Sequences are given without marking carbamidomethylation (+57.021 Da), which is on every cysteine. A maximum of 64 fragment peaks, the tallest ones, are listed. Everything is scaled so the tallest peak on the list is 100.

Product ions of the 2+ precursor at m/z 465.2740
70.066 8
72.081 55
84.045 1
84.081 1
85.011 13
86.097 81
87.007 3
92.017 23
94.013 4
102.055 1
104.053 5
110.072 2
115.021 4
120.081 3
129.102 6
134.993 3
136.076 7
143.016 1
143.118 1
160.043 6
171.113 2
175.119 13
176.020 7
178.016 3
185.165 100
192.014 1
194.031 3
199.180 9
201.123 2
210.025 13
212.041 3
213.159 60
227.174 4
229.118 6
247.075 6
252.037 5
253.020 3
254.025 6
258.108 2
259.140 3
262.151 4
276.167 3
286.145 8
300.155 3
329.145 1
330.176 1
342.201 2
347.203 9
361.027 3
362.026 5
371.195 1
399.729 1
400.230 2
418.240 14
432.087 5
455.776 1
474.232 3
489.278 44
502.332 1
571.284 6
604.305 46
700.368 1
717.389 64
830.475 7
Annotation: a2 185.165; L/I immonium 86.097; y7 717.389; b2 213.159; V immonium 72.081; y6 604.305; y5 489.278; y4 418.240; y1 175.119; internal LL-CO 199.180; y3 347.203; y8 830.475; internal LD 229.118; internal LL 227.174; y2-NH3 259.140; internal LDA 300.155; y2 276.167; internal DAA 258.108; internal LD-CO 201.123; y4-H2O 400.230; internal LLD 342.201; y3-NH3 330.176; y7-NH3 700.368; internal DAAA 329.145; internal LDAA 371.195
Putative peptide: VLLDAAATR (0.99)
PTMs: none; Theoretical neutral mass: 928.5342 Da; Matched intensity: 75%; Backbone bonds with an ion: 8 of 8; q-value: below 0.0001; From protein: Pyochelin synthetase PchE (pchE, G3XCV2); Protein positions: 1163-1171; Species: Pseudomonas aeruginosa; Measured neutral mass: 928.533 Da; Residues the ladder does not order: none

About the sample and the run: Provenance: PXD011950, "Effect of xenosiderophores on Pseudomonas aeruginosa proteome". Sample origin: Pseudomonas aeruginosa PAO1. The enzyme used for digestion was trypsin. The mass spectrometer used for acquisition was Q Exactive.